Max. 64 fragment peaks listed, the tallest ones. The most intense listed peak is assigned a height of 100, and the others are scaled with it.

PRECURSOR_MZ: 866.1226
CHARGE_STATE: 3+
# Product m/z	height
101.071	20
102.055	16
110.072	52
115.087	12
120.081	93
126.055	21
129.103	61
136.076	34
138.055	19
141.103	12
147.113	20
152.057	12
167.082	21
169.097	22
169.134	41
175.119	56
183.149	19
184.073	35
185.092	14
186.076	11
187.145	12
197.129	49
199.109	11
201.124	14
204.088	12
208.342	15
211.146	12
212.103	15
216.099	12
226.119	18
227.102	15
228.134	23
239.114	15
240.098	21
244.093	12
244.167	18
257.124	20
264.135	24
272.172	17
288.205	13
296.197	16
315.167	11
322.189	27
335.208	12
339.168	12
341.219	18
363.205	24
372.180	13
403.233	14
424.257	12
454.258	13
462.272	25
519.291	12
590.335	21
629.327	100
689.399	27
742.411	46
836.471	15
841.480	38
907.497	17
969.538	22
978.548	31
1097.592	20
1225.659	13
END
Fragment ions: 629.327 (y5), 120.081 (immonium F), 175.119 (y1), 197.129 (PV internal), 742.411 (y6), 169.134 (PV-CO internal), 841.480 (y7), 978.548 (b11-H3PO4), 689.399 (b8-H3PO4), 462.272 (b5-H3PO4), 264.135 (b3-H3PO4), 363.205 (b4-H3PO4), 228.134 (VQ internal), 969.538 (y8), 169.097 (AP internal), 590.335 (b7-H3PO4), 167.082 (b2-H3PO4), 101.071 (immonium Q), 257.124 (QQ internal), 1097.592 (y9), 183.149 (IP-CO internal), 341.219 (QVI internal), 296.197 (PVV internal), 102.055 (immonium E), 227.102 (PE internal), 836.471 (b9-H3PO4), 403.233 (y3), 1225.659 (y10), 141.103 (AP-CO internal), 211.146 (IP internal), 424.257 (PVVQ internal), 519.291 (b6-H3PO4), 199.109 (PE-CO internal), 315.167 (y5^2)
Best hit: S[+79.9663]PPVVGAVFAAPVVQQQVIPEVER
Estimated confidence: very high
Runners-up: none found
Modifications: phosphorylation on S1 | Theoretical neutral mass: 2595.3462 Da | Bond coverage: 8 of 23 | Residues whose order the peaks leave open: S1-V14, P20-E21, V22-E23

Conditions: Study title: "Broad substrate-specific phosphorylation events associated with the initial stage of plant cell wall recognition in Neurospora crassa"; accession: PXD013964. Material from Neurospora crassa was analysed. Sample details: strain: FGSC 2489; genotype: wild type; medium: Vogel's salts, pre-grown on 2% sucrose; treatment: glucomannodextrins; dose: 2 mM; time: 2 minute; extract: IMAC phosphopeptide enrichment. Measured on Q Exactive.